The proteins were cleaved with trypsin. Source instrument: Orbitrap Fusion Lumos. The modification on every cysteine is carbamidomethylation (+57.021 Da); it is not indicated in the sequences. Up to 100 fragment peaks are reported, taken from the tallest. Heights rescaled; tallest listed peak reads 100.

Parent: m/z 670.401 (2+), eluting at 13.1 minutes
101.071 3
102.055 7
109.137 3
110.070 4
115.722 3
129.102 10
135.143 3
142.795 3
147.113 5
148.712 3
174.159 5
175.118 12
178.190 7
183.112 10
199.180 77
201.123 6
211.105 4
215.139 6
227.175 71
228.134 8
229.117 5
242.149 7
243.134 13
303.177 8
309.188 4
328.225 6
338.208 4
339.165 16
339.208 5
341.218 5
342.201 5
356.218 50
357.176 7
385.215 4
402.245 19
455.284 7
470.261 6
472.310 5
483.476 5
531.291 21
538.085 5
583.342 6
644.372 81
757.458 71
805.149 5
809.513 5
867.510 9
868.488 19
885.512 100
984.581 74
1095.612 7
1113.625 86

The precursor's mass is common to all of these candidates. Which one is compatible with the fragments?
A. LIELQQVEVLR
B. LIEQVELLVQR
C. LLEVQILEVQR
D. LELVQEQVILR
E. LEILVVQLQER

C; LLEVQILEVQR. Matches among the b and y ions: 5 for A, 9 for B, 14 for C, 8 for D and 4 for E.

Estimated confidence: secure
Identified fragments: 175.118 y1, 303.177 y2, 402.245 y3, 531.291 y4, 644.372 y5, 757.458 y6, 885.512 y7, 984.581 y8, 1113.625 y9, 227.175 b2, 356.218 b3, 455.284 b4, 583.342 b5, 809.513 b7, 385.215 y3-NH3, 867.510 y7-H2O, 868.488 y7-NH3, 1095.612 y9-H2O, 338.208 b3-H2O, 199.180 a2, 328.225 a3, 201.123 int EV-CO, 211.105 int EV-H2O, 215.139 int LE-CO, 228.134 int VQ, 229.117 int EV, 242.149 int QI, 243.134 int LE, 339.165 int EVQ-H2O, 341.218 int VQI, 342.201 int LEV, 357.176 int EVQ, 470.261 int LEVQ, 101.071 Q immonium, 102.055 E immonium